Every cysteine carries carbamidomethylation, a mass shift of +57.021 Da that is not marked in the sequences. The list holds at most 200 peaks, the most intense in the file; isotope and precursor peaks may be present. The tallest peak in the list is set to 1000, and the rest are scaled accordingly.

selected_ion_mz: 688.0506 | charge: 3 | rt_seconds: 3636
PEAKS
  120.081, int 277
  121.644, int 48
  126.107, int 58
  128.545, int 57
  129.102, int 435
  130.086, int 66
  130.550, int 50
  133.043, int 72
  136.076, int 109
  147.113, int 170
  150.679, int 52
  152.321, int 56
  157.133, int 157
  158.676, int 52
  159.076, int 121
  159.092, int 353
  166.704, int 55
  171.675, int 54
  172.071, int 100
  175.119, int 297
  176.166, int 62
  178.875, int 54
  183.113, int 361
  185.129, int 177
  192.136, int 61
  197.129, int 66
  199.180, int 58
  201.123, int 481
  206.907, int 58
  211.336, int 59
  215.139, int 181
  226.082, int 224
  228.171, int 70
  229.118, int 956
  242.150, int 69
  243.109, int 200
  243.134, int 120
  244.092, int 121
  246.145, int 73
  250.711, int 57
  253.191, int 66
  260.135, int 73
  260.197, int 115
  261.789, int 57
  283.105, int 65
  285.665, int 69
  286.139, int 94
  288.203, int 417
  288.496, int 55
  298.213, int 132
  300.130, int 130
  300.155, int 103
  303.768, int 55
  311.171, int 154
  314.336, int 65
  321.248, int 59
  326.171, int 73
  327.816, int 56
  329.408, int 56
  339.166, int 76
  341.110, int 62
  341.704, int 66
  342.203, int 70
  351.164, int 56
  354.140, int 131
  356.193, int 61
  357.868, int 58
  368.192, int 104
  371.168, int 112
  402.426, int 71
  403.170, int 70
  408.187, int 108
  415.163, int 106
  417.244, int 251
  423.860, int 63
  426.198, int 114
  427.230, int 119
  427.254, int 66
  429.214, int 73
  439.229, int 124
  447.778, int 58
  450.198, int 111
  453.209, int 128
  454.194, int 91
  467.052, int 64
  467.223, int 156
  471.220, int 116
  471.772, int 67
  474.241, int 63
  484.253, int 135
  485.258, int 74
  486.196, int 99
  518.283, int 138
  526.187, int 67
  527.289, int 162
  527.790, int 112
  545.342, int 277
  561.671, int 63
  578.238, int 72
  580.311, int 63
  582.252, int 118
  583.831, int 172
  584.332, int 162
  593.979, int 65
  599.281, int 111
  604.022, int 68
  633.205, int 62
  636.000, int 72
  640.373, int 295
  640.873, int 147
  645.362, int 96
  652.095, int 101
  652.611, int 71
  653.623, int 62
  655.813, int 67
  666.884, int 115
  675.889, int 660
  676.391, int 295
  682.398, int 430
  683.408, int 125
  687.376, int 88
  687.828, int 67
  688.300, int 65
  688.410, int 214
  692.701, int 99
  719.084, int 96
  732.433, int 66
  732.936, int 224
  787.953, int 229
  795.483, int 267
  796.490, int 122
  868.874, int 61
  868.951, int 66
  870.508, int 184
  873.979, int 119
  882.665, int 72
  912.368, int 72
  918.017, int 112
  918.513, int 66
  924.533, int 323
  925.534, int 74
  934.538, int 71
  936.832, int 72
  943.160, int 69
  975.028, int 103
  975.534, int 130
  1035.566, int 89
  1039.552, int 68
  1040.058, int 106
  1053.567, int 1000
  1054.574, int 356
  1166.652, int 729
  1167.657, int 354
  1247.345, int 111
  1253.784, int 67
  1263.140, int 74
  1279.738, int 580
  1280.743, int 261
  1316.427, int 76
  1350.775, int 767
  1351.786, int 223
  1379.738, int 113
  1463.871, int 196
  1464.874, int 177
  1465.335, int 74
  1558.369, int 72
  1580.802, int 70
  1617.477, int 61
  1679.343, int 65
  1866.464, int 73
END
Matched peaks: 175.119 [y(1) +R] | 288.203 [y(2) +I] | 417.244 [y(3) +E] | 545.342 [y(4) +K] | 682.398 [y(5) +H] | 341.704 [y(5)(2+)] | 795.483 [y(6) +L] | 924.533 [y(7) +E] | 1053.567 [y(8) +E] | 527.289 [y(8)(2+)] | 1166.652 [y(9) +I] | 583.831 [y(9)(2+)] | 1279.738 [y(10) +L] | 640.373 [y(10)(2+)] | 1350.775 [y(11) +A] | 675.889 [y(11)(2+)] | 1463.871 [y(12) +L] | 732.433 [y(12)(2+)] | 975.028 [y(17)(2+)] | 229.118 [b(2) +LD] | 300.155 [b(3) +A] | 471.220 [b(5) +GN] | 599.281 [b(6) +Q] | 1035.566 [y(8)-H2O] | 518.283 [y(8)-H2O(2+)] | 666.884 [y(11)-H2O(2+)] | 787.953 [y(13)-NH3(2+)] | 339.166 [b(4)-H2O] | 453.209 [b(5)-H2O] | 454.194 [b(5)-NH3] | 582.252 [b(6)-NH3] | 201.123 [a(2)] | 157.133 [int(LA-CO)] | 172.071 [int(GN)] | 185.129 [int(LA)] | 215.139 [int(IE-CO)] | 242.150 [int(QL)] | 243.109 [int(NQ)] | 243.134 [int(IE)] | 244.092 [int(DAG)] | 298.213 [int(LAL)] | 300.130 [int(GNQ)] | 356.193 [int(NQL)] | 371.168 [int(AGNQ)] | 427.230 [int(NQLA)] | 427.254 [int(ALIE)] | 485.258 [int(LIEE)] | 527.790 [y(8)(2+) isotope] | 584.332 [y(9)(2+) isotope] | 640.873 [y(10)(2+) isotope] | 676.391 [y(11)(2+) isotope] | 683.408 [y(5) isotope] | 796.490 [y(6) isotope] | 925.534 [y(7) isotope] | 975.534 [y(17)(2+) isotope] | 1054.574 [y(8) isotope] | 1167.657 [y(9) isotope] | 1280.743 [y(10) isotope] | 1351.786 [y(11) isotope] | 1464.874 [y(12) isotope]
Candidate peptides:
#1 LDAGNQLALIEELHKEIR, 99%
Modifications: none; Formula: C90H152N26O29; Monoisotopic mass: 2061.1219 Da; Precursor mass error: +3.9 ppm; Explained intensity: 58%; Backbone bonds with an ion: 16 of 17; Organism: Homo sapiens; Neutral mass: 2061.130 Da; Residues whose order the peaks leave open: G4-N5

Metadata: Sample: Homo sapiens. Sample details: clinical group: histologically normal; time: fetal; material: ovary; extract: basic reversed-phase peptide fractionation; method: basic reversed-phase fractionation, LTQ Orbitrap Elite; fraction: 18. The peptides come from proteins digested with trypsin. The peptide ions were fragmented by HCD.